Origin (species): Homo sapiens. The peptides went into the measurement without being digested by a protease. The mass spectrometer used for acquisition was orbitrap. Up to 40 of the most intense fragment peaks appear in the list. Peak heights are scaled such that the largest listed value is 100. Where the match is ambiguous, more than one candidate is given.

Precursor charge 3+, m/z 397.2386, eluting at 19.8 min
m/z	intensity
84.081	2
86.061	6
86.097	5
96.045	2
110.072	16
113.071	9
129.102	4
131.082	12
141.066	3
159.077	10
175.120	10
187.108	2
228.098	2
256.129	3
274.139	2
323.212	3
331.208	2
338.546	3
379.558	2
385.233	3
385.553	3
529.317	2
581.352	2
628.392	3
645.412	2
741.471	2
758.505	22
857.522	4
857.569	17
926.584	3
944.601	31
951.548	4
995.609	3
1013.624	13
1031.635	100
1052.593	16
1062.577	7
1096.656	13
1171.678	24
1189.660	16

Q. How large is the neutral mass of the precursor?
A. 1188.694 Da, where the mass equals 3 times (m/z − 1.00728).

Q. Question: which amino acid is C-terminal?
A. The residue is arginine (R).

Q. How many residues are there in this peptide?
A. Number of residues: 11.

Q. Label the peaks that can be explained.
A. y1 at 175.120 | y5 at 645.412 | y5(2+) at 323.212 | y6 at 758.505 | y7 at 857.569 | y8 at 944.601 | y9 at 1031.635 | b2 at 159.077 | y4-NH3 at 529.317 | y5-NH3 at 628.392 | y6-NH3 at 741.471 | y8-H2O at 926.584 | y9-H2O at 1013.624 | b2-H2O at 141.066 | b3-H2O at 228.098 | a2 at 131.082 | internal SV at 187.108 | internal SSV-H2O at 256.129 | internal SSV at 274.139 | K-NH3 immonium at 84.081 | L/I immonium at 86.097

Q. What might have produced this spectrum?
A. GTSSVIVSRKR
Est. probability: 0.99
Close rivals: none in contention

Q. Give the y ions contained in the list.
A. y1, y5, y6, y7, y8 and y9.

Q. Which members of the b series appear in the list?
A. b2.

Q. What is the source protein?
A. F-box/WD repeat-containing protein 11 (FBXW11, Q9UKB1), residues 53 to 63.